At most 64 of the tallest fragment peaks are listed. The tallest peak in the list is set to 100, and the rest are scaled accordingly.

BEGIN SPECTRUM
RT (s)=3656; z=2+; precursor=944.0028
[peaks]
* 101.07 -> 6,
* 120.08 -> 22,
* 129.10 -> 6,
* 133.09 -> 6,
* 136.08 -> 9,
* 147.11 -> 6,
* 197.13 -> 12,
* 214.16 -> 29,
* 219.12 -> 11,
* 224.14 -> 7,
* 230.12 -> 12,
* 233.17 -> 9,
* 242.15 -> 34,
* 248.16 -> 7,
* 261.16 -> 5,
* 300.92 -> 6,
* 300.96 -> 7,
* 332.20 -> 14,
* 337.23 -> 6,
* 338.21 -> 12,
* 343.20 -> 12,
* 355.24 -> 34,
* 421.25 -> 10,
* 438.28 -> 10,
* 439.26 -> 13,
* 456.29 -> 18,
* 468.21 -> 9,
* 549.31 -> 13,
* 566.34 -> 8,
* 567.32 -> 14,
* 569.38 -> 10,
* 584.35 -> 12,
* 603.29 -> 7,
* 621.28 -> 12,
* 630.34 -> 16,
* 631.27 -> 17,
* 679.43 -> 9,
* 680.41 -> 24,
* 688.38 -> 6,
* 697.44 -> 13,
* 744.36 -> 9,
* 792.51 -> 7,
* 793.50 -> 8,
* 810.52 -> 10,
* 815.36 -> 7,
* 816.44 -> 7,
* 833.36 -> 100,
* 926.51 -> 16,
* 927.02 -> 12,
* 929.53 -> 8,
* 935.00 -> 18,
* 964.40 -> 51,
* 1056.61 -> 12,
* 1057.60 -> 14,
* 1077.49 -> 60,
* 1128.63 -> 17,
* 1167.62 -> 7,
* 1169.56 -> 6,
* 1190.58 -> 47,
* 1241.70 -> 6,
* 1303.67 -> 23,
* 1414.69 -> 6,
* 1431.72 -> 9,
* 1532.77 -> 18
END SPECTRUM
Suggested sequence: QLLTQLILMPDEDETK (prob. 0.99)
Elemental formula: C82H139N19O29S
Precursor mass error: +10.8 ppm
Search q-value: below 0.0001
Observed mass: 1885.991 Da
Stretches of unproven order: Q1-L2, P10-D11, E12-E14
Identified fragments: 101.07 is a1 | 129.10 is y1-H2O | 147.11 is y1 | 214.16 is a2 | 224.14 is b2-H2O | 230.12 is internal TQ | 242.15 is b2 | 248.16 is y2 | 337.23 is b3-H2O | 338.21 is b3-NH3 | 343.20 is internal LTQ | 355.24 is b3 | 438.28 is b4-H2O | 439.26 is b4-NH3 | 456.29 is b4 | 566.34 is b5-H2O | 567.32 is b5-NH3 | 584.35 is b5 | 621.28 is y5 | 679.43 is b6-H2O | 680.41 is b6-NH3 | 697.44 is b6 | 792.51 is b7-H2O | 793.50 is b7-NH3 | 810.52 is b7 | 815.36 is y7-H2O | 833.36 is y7 | 935.00 is parent-H2O++ | 964.40 is y8 | 1077.49 is y9 | 1190.58 is y10 | 1303.67 is y11 | 1414.69 is y12-NH3 | 1431.72 is y12 | 1532.77 is y13

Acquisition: Sample details: material: bacterial cells; medium: meat simulation medium; time: exponential growth phase. Cleaved with trypsin. Precursors were fragmented using HCD; instrument: Q Exactive HF-X.